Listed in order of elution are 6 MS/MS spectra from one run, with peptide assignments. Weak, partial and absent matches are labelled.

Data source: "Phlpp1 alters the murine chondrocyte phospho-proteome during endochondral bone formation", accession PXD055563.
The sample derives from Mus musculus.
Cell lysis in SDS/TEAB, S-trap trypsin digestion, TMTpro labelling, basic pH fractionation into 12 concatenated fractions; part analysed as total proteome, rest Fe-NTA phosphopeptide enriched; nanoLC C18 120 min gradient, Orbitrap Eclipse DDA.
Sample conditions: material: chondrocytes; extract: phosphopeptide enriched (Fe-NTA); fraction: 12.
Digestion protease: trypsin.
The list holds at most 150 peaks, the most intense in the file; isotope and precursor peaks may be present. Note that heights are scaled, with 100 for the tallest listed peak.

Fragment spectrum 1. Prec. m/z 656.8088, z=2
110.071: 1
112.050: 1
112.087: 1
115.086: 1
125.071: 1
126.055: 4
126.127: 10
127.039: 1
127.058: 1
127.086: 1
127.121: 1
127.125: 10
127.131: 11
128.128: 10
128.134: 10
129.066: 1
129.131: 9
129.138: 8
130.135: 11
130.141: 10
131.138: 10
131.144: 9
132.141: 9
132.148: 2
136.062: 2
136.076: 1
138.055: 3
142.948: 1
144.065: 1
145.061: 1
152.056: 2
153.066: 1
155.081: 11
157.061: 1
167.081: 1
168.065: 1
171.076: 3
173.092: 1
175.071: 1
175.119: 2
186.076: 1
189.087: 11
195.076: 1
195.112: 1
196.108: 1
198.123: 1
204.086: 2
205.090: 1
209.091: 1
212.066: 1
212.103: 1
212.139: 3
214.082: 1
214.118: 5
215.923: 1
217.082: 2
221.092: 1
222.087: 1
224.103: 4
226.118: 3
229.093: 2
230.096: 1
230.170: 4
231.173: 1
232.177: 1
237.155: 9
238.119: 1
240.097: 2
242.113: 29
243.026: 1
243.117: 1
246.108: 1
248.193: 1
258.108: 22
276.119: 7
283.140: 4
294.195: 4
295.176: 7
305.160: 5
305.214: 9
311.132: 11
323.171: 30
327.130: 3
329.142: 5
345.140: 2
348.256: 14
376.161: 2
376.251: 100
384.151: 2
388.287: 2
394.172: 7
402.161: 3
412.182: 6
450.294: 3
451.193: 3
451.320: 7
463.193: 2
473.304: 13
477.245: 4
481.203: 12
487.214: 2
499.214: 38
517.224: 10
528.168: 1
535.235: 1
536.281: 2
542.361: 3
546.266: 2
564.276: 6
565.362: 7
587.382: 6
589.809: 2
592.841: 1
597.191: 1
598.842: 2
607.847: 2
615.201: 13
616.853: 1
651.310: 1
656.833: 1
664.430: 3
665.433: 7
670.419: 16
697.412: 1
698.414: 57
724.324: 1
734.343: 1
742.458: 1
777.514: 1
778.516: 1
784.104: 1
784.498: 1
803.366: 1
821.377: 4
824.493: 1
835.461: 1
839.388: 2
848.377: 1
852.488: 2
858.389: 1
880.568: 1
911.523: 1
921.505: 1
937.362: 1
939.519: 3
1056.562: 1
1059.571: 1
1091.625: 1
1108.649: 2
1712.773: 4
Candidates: {"(+304.21)-APPQPGSSTS(+79.97)": "50%", "(+304.21)-APPQPGSS(+79.97)TS": "35%", "(+304.21)-APPQPGSST(+79.97)S": "15%"}
Peak labels (best match): 126.127 tag reporter | 127.121 tag reporter | 127.125 tag reporter | 127.131 tag reporter | 128.128 tag reporter | 128.134 tag reporter | 129.131 tag reporter | 129.138 tag reporter | 130.135 tag reporter | 130.141 tag reporter | 131.138 tag reporter | 131.144 tag reporter | 132.141 tag reporter | 132.148 tag reporter | 189.087 y2-H3PO4 | 224.103 internal-PGS-H2O | 242.113 internal-PGS | 243.117 internal-PGS iso1 | 276.119 y3-H3PO4 | 283.140 internal-QPG | 305.214 tag ion | 323.171 internal-PPQ | 329.142 internal-PGSS | 348.256 a1 | 376.251 b1 | 473.304 b2 | 477.245 internal-PPQPG | 517.224 y6-H3PO4 | 542.361 a3 | 564.276 internal-PPQPGS | 597.191 y6-H2O | 615.201 y6 | 670.419 a4 | 698.414 b4 | 824.493 a6 | 835.461 b6-NH3 | 839.388 y9-H3PO4 | 852.488 b6 | 911.523 a7 | 921.505 b7-H2O | 937.362 y9 | 939.519 b7

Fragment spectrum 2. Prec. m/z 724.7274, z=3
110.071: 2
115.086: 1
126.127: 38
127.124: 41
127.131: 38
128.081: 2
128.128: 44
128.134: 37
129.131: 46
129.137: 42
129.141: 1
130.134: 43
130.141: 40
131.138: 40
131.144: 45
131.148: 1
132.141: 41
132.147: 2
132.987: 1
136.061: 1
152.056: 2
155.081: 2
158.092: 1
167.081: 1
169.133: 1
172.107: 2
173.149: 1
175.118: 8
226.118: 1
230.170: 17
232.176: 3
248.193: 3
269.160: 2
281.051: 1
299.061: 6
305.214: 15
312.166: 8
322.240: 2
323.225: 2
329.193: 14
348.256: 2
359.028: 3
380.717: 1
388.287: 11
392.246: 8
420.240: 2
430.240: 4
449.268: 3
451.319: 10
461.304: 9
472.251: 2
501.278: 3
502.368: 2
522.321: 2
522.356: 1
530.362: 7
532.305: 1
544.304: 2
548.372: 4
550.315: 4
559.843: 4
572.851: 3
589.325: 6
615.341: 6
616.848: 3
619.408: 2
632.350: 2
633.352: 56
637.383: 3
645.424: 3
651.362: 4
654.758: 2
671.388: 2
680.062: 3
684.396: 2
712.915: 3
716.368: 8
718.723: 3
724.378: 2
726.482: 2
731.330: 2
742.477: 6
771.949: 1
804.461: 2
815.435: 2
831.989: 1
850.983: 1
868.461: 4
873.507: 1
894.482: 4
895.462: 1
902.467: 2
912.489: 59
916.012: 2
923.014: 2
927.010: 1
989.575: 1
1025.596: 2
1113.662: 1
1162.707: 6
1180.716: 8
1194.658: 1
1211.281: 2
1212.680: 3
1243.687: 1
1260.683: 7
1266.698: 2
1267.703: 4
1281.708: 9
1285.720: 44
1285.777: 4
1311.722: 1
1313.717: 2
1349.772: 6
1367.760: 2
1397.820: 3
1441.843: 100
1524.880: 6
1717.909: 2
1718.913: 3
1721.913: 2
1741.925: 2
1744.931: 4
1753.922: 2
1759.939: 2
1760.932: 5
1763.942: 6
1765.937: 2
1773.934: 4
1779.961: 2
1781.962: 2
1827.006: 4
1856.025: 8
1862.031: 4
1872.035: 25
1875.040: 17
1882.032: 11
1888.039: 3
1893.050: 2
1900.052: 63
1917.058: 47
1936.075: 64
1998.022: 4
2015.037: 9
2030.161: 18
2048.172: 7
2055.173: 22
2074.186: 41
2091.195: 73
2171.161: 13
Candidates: {"(+304.21)-SGTT(+79.97)PK(+304.21)PVTNATPGR": "99%"}
Chemical formula: C78[13C]14H157N22[15N]4O31P
Theoretical neutral mass: 2171.1597 Da
Residues the ladder does not order: P5-K6, T9-N10, P13-G14
Peak labels: 126.127 tag reporter | 127.124 tag reporter | 127.131 tag reporter | 128.128 tag reporter | 128.134 tag reporter | 129.131 tag reporter | 129.137 tag reporter | 129.141 tag reporter | 130.134 tag reporter | 130.141 tag reporter | 131.138 tag reporter | 131.144 tag reporter | 131.148 tag reporter | 132.141 tag reporter | 132.147 tag reporter | 158.092 y1-NH3 | 175.118 y1 | 305.214 tag ion | 312.166 y3-NH3 | 329.193 y3 | 392.246 b1 | 430.240 y4 | 449.268 b2 | 501.278 y5 | 522.321 a3 | 532.305 b3-H2O | 550.315 b3 | 633.352 b4-H3PO4 | 712.915 y11-NH3^2 | 716.368 y7 | 718.723 precursor-H2O^3 | 726.482 internal-PK(+304.21)PV | 731.330 b4 | 815.435 y8 | 873.507 b12-H3PO4^2 | 894.482 y9-H2O | 895.462 y9-NH3 | 912.489 y9 | 1162.707 b6-H3PO4 | 1260.683 b6 | 1441.843 y11 | 1524.880 y12-H3PO4

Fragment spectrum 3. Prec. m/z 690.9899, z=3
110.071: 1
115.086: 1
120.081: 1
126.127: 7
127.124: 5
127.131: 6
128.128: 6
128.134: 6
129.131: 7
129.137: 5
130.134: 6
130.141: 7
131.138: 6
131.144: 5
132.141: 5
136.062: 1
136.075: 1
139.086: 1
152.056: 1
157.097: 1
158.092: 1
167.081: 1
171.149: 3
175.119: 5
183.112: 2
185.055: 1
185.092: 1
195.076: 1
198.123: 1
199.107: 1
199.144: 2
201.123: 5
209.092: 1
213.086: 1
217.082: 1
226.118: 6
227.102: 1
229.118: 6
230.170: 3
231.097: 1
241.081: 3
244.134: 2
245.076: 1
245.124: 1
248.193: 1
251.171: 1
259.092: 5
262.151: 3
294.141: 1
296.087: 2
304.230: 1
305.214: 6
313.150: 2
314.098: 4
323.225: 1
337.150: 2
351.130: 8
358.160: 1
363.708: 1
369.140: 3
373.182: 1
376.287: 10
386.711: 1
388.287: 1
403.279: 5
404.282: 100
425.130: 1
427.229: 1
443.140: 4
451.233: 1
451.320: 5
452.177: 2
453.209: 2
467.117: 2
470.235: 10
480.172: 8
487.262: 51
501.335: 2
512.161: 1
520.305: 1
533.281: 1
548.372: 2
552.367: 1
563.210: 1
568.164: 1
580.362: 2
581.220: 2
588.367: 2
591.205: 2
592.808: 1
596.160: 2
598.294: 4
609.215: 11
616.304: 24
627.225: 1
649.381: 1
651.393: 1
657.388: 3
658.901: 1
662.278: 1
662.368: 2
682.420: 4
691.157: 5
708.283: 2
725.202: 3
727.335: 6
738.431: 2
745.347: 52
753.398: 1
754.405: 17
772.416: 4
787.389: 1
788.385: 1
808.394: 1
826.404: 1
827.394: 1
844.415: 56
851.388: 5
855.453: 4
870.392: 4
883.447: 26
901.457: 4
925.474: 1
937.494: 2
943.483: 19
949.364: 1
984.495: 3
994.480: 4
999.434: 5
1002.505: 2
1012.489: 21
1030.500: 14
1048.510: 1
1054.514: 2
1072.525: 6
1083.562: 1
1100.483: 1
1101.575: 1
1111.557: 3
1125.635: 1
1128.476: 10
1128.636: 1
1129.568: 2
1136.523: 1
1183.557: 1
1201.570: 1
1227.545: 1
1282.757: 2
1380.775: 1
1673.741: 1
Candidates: {"(+304.21)-VPSS(+79.97)DEEVVEEPQSR": "95%"}
Chemical formula: C77[13C]7H137N20[15N]2O36P
Theoretical neutral mass: 2069.9479 Da
Residues the ladder does not order: S4-D5, P12-Q13
Peak labels: 126.127 tag reporter | 127.124 tag reporter | 127.131 tag reporter | 128.128 tag reporter | 128.134 tag reporter | 129.131 tag reporter | 129.137 tag reporter | 130.134 tag reporter | 130.141 tag reporter | 131.138 tag reporter | 131.144 tag reporter | 132.141 tag reporter | 157.097 internal-PS-CO | 158.092 y1-NH3 | 167.081 internal-PS-H2O | 171.149 internal-VV-CO | 175.119 y1 | 185.092 internal-PS | 198.123 internal-PQ-CO | 199.107 internal-EP-CO | 199.144 internal-VV | 201.123 internal-EV-CO | 209.092 internal-EP-H2O | 217.082 internal-DE-CO | 226.118 internal-PQ | 227.102 internal-EP | 229.118 internal-EV | 231.097 internal-EE-CO | 241.081 internal-EE-H2O | 244.134 y4^2 | 245.076 internal-DE | 245.124 y2-NH3 | 259.092 internal-EE | 262.151 y2 | 305.214 tag ion | 313.150 internal-PQS | 358.160 internal-EEV | 376.287 a1 | 404.282 b1 | 467.117 internal-PSS(+79.97)D | 470.235 y4-NH3 | 487.262 y4 | 501.335 b2 | 588.367 b3 | 596.160 internal-PSS(+79.97)DE | 598.294 y5-H2O | 616.304 y5 | 657.388 b4-H3PO4 | 725.202 internal-PSS(+79.97)DEE | 727.335 y6-H2O | 745.347 y6 | 772.416 b5-H3PO4 | 826.404 y7-H2O | 827.394 y7-NH3 | 844.415 y7 | 870.392 b5 | 901.457 b6-H3PO4 | 925.474 y8-H2O | 943.483 y8 | 999.434 b6 | 1030.500 b7-H3PO4 | 1054.514 y9-H2O | 1072.525 y9 | 1100.483 a7 | 1128.476 b7 | 1129.568 b8-H3PO4 | 1183.557 y10-H2O | 1201.570 y10 | 1227.545 b8

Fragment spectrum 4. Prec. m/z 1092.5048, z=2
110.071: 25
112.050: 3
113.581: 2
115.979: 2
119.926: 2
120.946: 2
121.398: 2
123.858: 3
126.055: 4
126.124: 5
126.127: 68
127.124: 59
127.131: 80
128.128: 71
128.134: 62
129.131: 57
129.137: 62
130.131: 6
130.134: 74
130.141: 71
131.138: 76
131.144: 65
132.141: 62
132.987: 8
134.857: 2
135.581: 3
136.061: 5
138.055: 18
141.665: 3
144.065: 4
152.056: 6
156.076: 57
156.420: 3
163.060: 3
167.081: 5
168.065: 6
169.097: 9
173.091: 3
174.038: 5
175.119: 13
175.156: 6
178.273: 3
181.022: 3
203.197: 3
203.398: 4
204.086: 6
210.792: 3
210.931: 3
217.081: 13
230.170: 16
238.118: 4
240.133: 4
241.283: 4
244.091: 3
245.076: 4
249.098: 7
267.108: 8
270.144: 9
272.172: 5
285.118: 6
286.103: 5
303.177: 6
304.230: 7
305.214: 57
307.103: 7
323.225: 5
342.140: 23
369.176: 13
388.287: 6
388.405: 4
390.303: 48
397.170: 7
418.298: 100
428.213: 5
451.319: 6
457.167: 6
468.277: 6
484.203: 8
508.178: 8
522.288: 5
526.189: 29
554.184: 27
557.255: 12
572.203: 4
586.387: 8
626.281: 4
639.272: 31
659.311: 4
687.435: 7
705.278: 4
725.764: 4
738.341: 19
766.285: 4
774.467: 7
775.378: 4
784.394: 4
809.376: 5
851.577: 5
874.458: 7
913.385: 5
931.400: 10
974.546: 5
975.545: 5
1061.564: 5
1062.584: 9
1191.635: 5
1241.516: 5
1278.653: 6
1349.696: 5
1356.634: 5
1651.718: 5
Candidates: {"(+304.21)-LPATSAESESAVIS(+79.97)DGEH": "99%"}
Chemical formula: C82[13C]7H144N21[15N]2O38P
Theoretical neutral mass: 2182.9956 Da
Residues the ladder does not order: P2-A3, A6-E7, S8-S14
Peak labels: 110.071 Imm-H | 126.124 tag reporter | 126.127 tag reporter | 127.124 tag reporter | 127.131 tag reporter | 128.128 tag reporter | 128.134 tag reporter | 129.131 tag reporter | 129.137 tag reporter | 130.131 tag reporter | 130.134 tag reporter | 130.141 tag reporter | 131.138 tag reporter | 131.144 tag reporter | 132.141 tag reporter | 156.076 y1 | 169.097 internal-PA | 173.091 internal-AT | 217.081 internal-ES | 267.108 y2-H2O | 270.144 internal-PAT | 285.118 y2 | 305.214 tag ion | 342.140 y3 | 390.303 a1 | 418.298 b1 | 428.213 internal-PATSA | 457.167 y4 | 526.189 y5-H3PO4 | 557.255 internal-PATSAE | 586.387 b3 | 639.272 y6-H3PO4 | 687.435 b4 | 738.341 y7-H3PO4 | 774.467 b5 | 809.376 y8-H3PO4 | 974.546 b7 | 975.545 b7 iso1 | 1241.516 y12-H3PO4

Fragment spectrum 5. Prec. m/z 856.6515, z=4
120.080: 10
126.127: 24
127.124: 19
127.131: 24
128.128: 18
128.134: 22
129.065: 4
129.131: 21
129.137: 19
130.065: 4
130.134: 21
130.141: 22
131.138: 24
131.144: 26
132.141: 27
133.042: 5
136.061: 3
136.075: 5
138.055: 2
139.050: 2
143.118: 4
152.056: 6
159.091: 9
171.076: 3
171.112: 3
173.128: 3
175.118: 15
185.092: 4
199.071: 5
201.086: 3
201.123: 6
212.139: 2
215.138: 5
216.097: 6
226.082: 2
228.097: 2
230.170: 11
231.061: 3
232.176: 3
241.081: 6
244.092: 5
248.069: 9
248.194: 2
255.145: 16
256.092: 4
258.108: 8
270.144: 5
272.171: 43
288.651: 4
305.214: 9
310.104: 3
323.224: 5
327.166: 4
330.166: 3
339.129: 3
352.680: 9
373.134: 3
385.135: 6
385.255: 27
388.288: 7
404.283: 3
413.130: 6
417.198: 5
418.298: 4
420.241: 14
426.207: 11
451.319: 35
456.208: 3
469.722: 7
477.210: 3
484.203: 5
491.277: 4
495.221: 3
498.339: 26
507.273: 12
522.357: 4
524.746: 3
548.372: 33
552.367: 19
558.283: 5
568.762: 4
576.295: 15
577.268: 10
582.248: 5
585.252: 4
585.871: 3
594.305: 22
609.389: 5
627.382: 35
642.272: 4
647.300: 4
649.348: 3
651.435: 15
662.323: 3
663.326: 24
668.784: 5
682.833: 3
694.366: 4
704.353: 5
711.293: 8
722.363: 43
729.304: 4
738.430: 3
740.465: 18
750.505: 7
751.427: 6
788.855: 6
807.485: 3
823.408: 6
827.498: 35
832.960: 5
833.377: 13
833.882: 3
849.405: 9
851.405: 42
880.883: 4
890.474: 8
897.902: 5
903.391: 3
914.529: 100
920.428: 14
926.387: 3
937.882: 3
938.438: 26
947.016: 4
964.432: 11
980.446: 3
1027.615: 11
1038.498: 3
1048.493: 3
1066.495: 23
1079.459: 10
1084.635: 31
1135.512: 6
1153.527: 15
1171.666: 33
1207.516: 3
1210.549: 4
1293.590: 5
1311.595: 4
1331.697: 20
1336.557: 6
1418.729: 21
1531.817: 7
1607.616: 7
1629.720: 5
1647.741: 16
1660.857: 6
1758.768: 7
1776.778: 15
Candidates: {"(+304.21)-DSSQESQSGTVS(+79.97)DAELSC(+57.02)SGISSLEILPR": "50%", "(+304.21)-DSSQESQSGT(+79.97)VSDAELSC(+57.02)SGISSLEILPR": "45%"}
Peak labels (best match): 126.127 tag reporter | 127.124 tag reporter | 127.131 tag reporter | 128.128 tag reporter | 128.134 tag reporter | 129.131 tag reporter | 129.137 tag reporter | 130.134 tag reporter | 130.141 tag reporter | 131.138 tag reporter | 131.144 tag reporter | 132.141 tag reporter | 133.042 Imm-C(cam) | 143.118 internal-GI-CO | 171.112 internal-GI | 173.128 internal-TV-CO | 175.118 y1 | 201.086 internal-AE | 201.123 internal-TV | 216.097 internal-SQ | 248.069 internal-SC(+57.02) | 255.145 y2-NH3 | 258.108 internal-QE | 272.171 y2 | 305.214 tag ion | 330.166 internal-ELS | 385.255 y3 | 417.198 internal-SSLE | 420.241 b1 | 498.339 y4 | 507.273 b2 | 576.295 b3-H2O | 594.305 b3 | 627.382 y5 | 694.366 a4 | 704.353 b4-H2O | 722.363 b4 | 740.465 y6 | 823.408 a5 | 827.498 y7 | 851.405 b5 | 914.529 y8 | 920.428 b6-H2O | 938.438 b6 | 1027.615 y9 | 1038.498 a7 | 1048.493 b7-H2O | 1066.495 b7 | 1084.635 y10 | 1135.512 b8-H2O | 1153.527 b8 | 1171.666 y11 | 1210.549 b9 | 1293.590 b10-H2O | 1311.595 b10 | 1331.697 y12 | 1418.729 y13 | 1531.817 y14 | 1660.857 y15

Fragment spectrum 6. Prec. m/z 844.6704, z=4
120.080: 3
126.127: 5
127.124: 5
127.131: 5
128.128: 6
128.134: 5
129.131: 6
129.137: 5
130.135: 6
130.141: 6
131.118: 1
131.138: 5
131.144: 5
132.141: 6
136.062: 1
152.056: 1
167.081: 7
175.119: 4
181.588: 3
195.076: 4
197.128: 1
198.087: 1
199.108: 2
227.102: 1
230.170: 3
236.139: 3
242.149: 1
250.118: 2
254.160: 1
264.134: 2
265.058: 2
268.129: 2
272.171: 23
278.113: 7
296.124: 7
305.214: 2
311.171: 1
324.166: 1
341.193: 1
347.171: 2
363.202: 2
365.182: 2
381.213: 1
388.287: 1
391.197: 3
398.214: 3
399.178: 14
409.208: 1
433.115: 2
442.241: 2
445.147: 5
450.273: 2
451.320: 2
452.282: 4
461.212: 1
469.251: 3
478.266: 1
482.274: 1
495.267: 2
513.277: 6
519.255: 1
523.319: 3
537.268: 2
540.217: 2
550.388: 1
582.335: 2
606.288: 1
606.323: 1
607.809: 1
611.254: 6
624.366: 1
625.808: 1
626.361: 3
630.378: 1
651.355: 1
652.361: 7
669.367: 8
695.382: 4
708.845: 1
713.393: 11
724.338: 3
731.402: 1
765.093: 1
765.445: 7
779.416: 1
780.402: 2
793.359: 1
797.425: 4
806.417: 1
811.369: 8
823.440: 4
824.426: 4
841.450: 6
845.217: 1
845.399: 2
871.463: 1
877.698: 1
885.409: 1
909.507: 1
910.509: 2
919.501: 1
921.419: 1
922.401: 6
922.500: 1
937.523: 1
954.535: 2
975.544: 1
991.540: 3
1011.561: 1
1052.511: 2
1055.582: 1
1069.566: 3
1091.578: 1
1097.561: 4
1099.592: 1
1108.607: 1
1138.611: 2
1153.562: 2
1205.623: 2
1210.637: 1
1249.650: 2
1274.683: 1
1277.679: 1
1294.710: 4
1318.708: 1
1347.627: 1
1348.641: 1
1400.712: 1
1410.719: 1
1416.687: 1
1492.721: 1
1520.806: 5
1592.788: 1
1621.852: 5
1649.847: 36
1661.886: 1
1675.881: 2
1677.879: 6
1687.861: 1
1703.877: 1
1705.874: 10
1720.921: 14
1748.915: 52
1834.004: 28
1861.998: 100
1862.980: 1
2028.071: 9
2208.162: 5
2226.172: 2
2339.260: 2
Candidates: {"(+304.21)-FAELPEFRPEEVLPS(+79.97)PTLQSLATS(+79.97)PR": "95%"}
Chemical formula: C140[13C]7H234N34[15N]2O50P2
Theoretical neutral mass: 3374.6525 Da
Residues the ladder does not order: P5-E6, P9-E10, P14-S15, L18-Q19, T23-S24
Peak labels: 120.080 Imm-F | 126.127 tag reporter | 127.124 tag reporter | 127.131 tag reporter | 128.128 tag reporter | 128.134 tag reporter | 129.131 tag reporter | 129.137 tag reporter | 130.135 tag reporter | 130.141 tag reporter | 131.138 tag reporter | 131.144 tag reporter | 132.141 tag reporter | 175.119 y1 | 199.108 internal-PT | 227.102 internal-PE | 242.149 internal-LQ | 254.160 y2-H2O | 265.058 internal-PS(+79.97) | 272.171 y2 | 305.214 tag ion | 341.193 y3-H3PO4 | 442.241 y4-H3PO4 | 452.282 b1 | 461.212 y8-H2O^2 | 513.277 y5-H3PO4 | 523.319 b2 | 540.217 y4 | 611.254 y5 | 624.366 a3 | 625.808 y11^2 | 626.361 y6-H3PO4 | 652.361 b3 | 708.845 y13-H3PO4^2 | 713.393 y7-H3PO4 | 724.338 y6 | 765.445 b4 | 793.359 y7-H2O | 811.369 y7 | 841.450 y8-H3PO4 | 921.419 y8-H2O | 922.401 y8-NH3 | 922.500 b13-H2O^2 | 954.535 y9-H3PO4 | 991.540 b6 | 1052.511 y9 | 1055.582 y10-H3PO4 | 1138.611 b7 | 1153.562 y10 | 1277.679 b8-NH3 | 1294.710 b8 | 1416.687 y13-H3PO4 | 1520.806 b10 | 1621.852 a11 | 1649.847 b11 | 1720.921 a12 | 1748.915 b12 | 1834.004 a13 | 1861.998 b13 | 2028.071 b15-H3PO4 | 2226.172 b17-H3PO4 | 2339.260 b18-H3PO4